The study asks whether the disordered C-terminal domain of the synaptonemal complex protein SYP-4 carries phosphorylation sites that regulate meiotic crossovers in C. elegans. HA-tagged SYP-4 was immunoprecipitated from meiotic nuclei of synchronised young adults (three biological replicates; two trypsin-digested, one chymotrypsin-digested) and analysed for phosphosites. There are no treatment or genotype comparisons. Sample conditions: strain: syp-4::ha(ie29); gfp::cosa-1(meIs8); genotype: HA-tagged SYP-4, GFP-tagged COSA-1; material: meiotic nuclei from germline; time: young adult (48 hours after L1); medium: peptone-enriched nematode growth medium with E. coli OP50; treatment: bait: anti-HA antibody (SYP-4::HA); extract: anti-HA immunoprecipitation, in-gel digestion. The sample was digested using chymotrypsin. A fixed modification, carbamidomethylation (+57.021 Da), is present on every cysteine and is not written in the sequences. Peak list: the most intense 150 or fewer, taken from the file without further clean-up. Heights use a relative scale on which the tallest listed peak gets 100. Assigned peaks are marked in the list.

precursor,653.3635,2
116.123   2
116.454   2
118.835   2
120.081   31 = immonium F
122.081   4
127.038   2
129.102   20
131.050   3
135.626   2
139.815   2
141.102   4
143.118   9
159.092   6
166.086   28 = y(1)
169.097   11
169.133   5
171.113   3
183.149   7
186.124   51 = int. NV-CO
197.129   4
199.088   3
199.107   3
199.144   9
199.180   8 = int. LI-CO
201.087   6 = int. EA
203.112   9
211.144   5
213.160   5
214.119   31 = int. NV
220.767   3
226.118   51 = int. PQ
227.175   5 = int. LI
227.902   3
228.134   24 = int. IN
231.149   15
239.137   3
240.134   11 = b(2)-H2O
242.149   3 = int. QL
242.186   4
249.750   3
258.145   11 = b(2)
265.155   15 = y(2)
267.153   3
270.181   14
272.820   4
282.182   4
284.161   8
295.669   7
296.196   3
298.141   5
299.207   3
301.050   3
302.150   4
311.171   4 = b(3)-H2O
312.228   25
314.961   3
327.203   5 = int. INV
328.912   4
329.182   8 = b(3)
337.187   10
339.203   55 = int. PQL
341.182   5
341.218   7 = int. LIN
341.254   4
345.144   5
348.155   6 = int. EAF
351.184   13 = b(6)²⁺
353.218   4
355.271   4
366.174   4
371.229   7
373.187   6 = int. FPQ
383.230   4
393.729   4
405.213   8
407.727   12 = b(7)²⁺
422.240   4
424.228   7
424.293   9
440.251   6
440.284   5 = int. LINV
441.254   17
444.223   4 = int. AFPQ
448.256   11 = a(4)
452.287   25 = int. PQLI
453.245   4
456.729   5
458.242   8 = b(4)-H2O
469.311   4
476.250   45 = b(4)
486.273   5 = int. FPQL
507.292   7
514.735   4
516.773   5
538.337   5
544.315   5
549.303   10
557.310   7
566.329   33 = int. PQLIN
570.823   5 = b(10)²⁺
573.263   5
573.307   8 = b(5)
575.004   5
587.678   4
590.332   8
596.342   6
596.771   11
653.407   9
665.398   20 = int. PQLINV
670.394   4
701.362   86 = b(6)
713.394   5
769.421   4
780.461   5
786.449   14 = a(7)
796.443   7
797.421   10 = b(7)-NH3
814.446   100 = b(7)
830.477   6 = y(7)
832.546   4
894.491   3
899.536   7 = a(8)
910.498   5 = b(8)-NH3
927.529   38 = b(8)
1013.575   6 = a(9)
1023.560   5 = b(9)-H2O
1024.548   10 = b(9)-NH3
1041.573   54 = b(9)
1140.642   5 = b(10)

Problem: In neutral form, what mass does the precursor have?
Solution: 1304.712 Da, obtained as 2 × (m/z − 1.00728).

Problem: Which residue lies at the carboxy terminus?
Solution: That is phenylalanine (F).

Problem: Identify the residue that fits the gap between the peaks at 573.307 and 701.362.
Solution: The gap comes to 128.055. The residue that fits is glutamine (Q), residue mass 128.059.

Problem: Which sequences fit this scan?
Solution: KEAFPQLINVF
Confidence in the match: 0.99